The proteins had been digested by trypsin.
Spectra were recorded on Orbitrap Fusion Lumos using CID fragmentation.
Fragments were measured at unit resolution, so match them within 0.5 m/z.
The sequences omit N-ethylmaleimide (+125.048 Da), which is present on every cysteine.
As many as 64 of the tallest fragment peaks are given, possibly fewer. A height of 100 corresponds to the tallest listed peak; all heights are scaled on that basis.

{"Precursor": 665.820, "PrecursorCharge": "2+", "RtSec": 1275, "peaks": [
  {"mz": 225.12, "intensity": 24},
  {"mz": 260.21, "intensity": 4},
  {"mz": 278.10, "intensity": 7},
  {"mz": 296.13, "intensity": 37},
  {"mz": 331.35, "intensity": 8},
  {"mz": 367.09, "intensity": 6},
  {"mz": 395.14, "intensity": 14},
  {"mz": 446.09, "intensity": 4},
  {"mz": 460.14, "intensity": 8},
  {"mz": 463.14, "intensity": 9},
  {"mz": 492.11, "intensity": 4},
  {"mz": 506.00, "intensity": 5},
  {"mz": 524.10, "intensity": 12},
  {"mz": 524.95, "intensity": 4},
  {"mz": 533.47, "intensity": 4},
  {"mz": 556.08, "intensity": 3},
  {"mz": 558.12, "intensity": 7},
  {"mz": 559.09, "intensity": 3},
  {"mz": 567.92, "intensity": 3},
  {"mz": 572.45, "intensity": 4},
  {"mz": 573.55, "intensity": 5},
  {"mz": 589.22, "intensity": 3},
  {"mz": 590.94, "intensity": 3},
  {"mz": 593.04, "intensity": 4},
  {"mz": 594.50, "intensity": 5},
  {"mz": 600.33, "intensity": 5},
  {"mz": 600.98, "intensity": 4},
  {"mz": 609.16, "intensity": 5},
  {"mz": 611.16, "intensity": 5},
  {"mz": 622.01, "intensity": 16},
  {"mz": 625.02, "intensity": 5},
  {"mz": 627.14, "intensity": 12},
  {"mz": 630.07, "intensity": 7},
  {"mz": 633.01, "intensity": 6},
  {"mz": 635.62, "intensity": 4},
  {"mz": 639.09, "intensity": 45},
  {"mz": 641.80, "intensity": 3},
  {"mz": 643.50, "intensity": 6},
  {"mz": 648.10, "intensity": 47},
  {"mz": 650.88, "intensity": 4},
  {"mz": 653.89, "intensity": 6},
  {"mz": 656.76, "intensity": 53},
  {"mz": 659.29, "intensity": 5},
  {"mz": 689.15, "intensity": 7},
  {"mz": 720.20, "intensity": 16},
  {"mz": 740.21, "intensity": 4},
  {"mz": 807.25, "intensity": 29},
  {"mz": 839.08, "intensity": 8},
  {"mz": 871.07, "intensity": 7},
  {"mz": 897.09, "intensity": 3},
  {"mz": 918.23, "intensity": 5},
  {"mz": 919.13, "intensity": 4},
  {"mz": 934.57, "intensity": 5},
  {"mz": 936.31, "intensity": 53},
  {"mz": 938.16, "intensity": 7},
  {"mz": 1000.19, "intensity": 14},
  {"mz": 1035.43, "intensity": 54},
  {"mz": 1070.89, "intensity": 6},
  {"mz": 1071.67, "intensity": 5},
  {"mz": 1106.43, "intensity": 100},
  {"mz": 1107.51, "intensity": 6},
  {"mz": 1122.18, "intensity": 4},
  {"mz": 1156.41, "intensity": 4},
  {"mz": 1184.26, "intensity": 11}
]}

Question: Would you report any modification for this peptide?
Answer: Nope.

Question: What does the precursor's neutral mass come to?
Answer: From (m/z − 1.00728) × 2 we get 1329.625 Da.

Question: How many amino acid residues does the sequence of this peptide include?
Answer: 12 amino acid residues.

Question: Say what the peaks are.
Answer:
- 260.21: y2
- 460.14: y4
- 589.22: y5
- 720.20: y6
- 807.25: y7
- 936.31: y8
- 1035.43: y9
- 1106.43: y10
- 622.01: y11^2+
- 225.12: b2
- 296.13: b3
- 395.14: b4
- 524.10: b5
- 611.16: b6
- 1000.19: b9
- 1184.26: b11
- 918.23: y8-H2O
- 278.10: b3-H2O
- 506.00: b5-H2O
- 367.09: a4
- 1156.41: a11
- 656.76: precursor-H2O^2+
- 524.95: b5 isotope
- 1107.51: y10 isotope

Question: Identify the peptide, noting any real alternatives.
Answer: SHAVESMEEALK
Certainty: firm, 99%

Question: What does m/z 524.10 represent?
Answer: The m/z 524.10 peak is b5, meaning the first 5 residues (SHAVE), charge 1+.

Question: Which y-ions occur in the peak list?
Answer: y2, y4, y5, y6, y7, y8, y9, y10 and y11.